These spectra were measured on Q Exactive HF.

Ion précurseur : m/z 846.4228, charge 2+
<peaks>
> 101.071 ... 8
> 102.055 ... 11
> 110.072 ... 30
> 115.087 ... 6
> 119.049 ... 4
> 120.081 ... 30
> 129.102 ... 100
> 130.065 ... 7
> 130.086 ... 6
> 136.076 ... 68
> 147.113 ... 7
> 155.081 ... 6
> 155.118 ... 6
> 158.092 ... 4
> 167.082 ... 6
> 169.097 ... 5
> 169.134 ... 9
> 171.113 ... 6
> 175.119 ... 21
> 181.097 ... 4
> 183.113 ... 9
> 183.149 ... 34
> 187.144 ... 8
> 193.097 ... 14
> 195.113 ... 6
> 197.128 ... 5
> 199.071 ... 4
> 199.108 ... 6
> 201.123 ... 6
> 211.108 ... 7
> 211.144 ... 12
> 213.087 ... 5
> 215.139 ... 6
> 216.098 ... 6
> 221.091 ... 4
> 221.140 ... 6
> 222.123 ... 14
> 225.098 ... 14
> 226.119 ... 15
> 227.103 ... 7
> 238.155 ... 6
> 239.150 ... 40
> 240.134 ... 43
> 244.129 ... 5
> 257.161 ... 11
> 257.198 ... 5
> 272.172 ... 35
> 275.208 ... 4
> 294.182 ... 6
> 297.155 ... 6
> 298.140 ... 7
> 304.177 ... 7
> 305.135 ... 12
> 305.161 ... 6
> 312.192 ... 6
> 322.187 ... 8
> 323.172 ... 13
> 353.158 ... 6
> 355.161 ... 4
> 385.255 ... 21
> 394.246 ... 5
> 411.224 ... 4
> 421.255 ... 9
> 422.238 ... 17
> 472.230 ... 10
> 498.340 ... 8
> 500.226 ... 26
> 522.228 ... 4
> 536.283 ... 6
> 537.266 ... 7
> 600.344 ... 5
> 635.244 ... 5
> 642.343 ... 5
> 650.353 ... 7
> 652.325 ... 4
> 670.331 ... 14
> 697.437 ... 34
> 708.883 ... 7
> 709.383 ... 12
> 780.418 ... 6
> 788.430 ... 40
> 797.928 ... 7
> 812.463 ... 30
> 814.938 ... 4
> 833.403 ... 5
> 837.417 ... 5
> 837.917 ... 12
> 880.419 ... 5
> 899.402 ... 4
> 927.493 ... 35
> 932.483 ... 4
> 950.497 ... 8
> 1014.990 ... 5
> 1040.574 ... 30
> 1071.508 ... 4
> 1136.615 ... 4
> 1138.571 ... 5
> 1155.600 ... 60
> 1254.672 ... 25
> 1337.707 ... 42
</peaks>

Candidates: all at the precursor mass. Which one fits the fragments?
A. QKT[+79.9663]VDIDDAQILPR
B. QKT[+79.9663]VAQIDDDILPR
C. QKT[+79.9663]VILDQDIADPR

Answer: A
Looking at matched b and y ions, we get 11 for A, 7 for B and 6 for C.

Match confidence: 99%
Peak assignments: 101.07 (a1); 158.09 (y1-17); 175.12 (y1); 239.15 (b2-18); 240.13 (b2-17); 257.16 (b2); 272.17 (y2); 385.26 (y3); 498.34 (y4); 635.24 (b5-17); 697.44 (y6); 812.46 (y7); 837.42 (precursor-18^2); 837.92 (precursor-17^2); 927.49 (y8); 1040.57 (y9); 1138.57 (y10-17); 1155.60 (y10); 1254.67 (y11); 1337.71 (y12-98)